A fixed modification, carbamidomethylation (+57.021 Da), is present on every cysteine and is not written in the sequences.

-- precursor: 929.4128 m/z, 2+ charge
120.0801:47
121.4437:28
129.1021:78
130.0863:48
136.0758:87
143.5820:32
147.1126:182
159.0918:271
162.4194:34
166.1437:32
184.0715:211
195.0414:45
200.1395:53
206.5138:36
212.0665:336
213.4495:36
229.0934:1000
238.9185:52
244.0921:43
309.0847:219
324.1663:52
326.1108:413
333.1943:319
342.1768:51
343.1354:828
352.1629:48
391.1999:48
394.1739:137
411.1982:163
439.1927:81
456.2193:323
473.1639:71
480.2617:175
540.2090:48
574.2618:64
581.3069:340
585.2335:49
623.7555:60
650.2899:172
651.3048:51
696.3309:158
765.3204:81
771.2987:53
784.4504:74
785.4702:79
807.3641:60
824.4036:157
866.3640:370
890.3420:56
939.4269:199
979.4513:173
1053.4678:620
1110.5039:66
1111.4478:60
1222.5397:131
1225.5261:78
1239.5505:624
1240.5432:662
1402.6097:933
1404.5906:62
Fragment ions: 147.1126 y1; 333.1943 y2; 480.2617 y3; 581.3069 y4; 696.3309 y5; 824.4036 y6; 939.4269 y7; 1053.4678 y8; 1239.5505 y9; 1402.6097 y10; 229.0934 b2; 343.1354 b3; 456.2193 b4; 129.1021 y1-H2O; 130.0863 y1-NH3; 807.3641 y6-NH3; 1222.5397 y9-NH3; 212.0665 b2-NH3; 326.1108 b3-NH3; 439.1927 b4-NH3; 244.0921 int. DQ; 342.1768 int. NNL; 391.1999 int. NLY; 473.1639 int. NDQD; 120.0801 imm F; 136.0758 imm Y; 159.0918 imm W; 1240.5432 y9+i
Best candidate: NNNLYWNDQDTFWK
Estimated confidence: 99%
Mods: none; Formula: C85H112N22O26; Calculated mass: 1856.8118 Da; Error: -0.4 ppm; Neutral mass: 1856.811 Da; Order not shown by the fragments: none

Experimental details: Species listed for the study: Spodoptera frugiperda and Trichoplusia ni. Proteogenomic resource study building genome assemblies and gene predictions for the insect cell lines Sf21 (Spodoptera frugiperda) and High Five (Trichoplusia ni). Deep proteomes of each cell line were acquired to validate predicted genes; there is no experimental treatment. Proteolysis: trypsin. Note that fragments of known charge are reported as if singly charged.